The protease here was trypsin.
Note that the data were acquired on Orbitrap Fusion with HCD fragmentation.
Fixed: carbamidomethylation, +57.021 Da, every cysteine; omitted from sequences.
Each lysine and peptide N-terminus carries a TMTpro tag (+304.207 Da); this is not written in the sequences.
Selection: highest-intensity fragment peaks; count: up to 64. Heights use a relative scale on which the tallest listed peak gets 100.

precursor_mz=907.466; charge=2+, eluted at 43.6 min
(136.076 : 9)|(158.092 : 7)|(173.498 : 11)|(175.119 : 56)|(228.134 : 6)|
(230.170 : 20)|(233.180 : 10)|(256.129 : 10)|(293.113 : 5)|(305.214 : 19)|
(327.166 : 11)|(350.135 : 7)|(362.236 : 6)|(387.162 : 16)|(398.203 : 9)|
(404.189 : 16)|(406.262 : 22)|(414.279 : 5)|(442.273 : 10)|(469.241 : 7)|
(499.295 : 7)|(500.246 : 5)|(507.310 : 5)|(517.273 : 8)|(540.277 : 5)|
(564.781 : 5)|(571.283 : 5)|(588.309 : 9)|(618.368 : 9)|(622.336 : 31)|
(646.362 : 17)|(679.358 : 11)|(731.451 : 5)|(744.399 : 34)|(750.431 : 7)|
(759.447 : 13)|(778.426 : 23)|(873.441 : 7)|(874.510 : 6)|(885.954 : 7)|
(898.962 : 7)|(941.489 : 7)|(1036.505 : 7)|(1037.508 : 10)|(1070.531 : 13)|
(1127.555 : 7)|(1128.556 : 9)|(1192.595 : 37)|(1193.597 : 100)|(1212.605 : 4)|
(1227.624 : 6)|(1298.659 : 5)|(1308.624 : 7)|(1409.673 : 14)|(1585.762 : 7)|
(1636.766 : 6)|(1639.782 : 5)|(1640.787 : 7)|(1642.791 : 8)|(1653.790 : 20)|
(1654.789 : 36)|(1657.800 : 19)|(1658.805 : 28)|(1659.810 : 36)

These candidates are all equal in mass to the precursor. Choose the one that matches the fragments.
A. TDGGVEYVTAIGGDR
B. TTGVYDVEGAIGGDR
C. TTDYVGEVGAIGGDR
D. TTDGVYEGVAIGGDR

Select D (TTDGVYEGVAIGGDR).

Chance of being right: 99%
Ion assignments: y1 (175.119), y4 (404.189), y5 (517.273), y6 (588.309), y8 (744.399), y9 (873.441), y10 (1036.505), y12 (1192.595), b1 (406.262), b2 (507.310), b3 (622.336), b4 (679.358), b5 (778.426), b6 (941.489), b7 (1070.531), b8 (1127.555), y1-NH3 (158.092), y4-NH3 (387.162), y5-NH3 (500.246), y6-NH3 (571.283), a5 (750.431), int. GVA (228.134), int. YEG (350.135), imm Y (136.076), intact tag (305.214), b8 isotope (1128.556)